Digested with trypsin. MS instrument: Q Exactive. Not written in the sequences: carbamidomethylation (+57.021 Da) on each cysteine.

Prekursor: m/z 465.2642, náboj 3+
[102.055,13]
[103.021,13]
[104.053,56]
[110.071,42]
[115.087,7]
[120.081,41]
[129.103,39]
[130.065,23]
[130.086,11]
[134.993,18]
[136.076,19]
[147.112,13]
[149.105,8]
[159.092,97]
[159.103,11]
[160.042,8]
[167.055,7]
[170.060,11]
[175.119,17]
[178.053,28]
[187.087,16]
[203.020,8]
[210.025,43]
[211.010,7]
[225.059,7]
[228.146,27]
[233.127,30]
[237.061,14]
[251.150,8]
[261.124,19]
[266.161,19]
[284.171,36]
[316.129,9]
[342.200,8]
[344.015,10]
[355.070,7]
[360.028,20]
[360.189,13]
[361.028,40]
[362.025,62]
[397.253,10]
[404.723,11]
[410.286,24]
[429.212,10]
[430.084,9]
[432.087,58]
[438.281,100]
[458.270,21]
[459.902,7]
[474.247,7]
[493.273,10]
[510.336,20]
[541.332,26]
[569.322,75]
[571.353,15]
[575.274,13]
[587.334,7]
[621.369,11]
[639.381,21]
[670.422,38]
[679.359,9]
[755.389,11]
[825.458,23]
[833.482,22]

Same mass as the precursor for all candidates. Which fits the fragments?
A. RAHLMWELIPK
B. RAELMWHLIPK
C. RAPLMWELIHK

C, RAPLMWELIHK. Series b and y, matched ions: 2 for A, 2 for B and 9 for C.

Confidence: 99%
Fragment ions: 438.281 [b4]; 159.092 [imm. W]; 569.322 [b5]; 104.053 [imm. M]; 110.071 [imm. H]; 129.103 [y1-H2O]; 284.171 [y2]; 228.146 [b2]; 410.286 [a4]; 825.458 [y6]; 639.381 [y5]; 510.336 [y4]; 266.161 [y2-H2O]; 147.112 [y1]; 102.055 [imm. E]; 404.723 [y6-NH3++]; 621.369 [y5-H2O]; 130.086 [y1-NH3]; 397.253 [y3]; 493.273 [int(ELIH)]; 429.212 [int(WEL)]